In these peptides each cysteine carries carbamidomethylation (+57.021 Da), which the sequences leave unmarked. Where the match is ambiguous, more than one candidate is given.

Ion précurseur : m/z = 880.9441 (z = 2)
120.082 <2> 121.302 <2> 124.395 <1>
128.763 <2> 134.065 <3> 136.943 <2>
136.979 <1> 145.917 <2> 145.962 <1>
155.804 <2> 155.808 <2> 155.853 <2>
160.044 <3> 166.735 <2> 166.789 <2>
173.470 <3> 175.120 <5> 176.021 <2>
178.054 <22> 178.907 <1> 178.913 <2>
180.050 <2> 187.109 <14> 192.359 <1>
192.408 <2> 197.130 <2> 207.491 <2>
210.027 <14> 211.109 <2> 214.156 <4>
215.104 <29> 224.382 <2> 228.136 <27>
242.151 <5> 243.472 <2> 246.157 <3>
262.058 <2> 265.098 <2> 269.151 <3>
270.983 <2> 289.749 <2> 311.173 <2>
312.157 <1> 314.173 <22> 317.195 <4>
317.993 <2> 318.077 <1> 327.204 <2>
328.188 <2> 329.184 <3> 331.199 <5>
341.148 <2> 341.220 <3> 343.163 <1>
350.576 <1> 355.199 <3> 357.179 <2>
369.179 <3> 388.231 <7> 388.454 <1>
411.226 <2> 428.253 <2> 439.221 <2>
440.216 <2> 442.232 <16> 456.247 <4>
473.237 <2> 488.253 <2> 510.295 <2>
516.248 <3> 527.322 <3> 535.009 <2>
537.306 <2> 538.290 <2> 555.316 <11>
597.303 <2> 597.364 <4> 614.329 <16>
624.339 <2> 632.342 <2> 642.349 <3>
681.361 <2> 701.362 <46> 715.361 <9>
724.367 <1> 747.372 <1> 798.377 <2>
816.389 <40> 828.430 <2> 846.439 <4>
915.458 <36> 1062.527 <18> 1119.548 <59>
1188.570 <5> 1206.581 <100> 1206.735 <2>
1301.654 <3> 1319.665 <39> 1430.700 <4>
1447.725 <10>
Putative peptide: DVVQLSGFVDSPEAAAR (0.99)
Monoisotopic mass: 1759.8741 Da; Precursor mass error: -0.2 ppm; Matched intensity: 80%; Backbone bonds with an ion: 14 of 16; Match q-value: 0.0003
Fragment matches:
imm. F	120.08
y1	175.12
a2	187.11
internal QL-CO	214.16
b2	215.10
internal VQ	228.14
internal QL	242.15
y2	246.16
internal QLS-H2O	311.17
b3	314.17
y3	317.20
internal VVQ	327.20
internal QLS	329.18
internal VQL	341.22
internal EAAA	343.16
internal PEAA	369.18
y4	388.23
internal VQLS	428.25
internal PEAAA	440.22
b4	442.23
a5	527.32
b5-H2O	537.31
b5-NH3	538.29
b5	555.32
y6-NH3	597.30
y6	614.33
b6-H2O	624.34
b6	642.35
b7-H2O	681.36
y7	701.36
y14-H2O++	715.36
y14++	724.37
y8-H2O	798.38
y8	816.39
b8-H2O	828.43
b8	846.44
y9	915.46
y10	1062.53
y11	1119.55
y12-H2O	1188.57
y12	1206.58
y13-H2O	1301.65
y13	1319.67
y14-NH3	1430.70
y14	1447.73

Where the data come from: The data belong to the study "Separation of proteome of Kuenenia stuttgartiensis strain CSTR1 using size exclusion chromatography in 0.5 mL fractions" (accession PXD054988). Organism(s): Candidatus Kuenenia stuttgartensis. Experimental condition: run type: fraction series; strain: CSTR1; material: cell extract; extract: size exclusion fraction F3 (0.5 mL); fraction: F3. Proteolytic enzyme: trypsin. How were the spectra acquired? On Orbitrap Fusion, using HCD.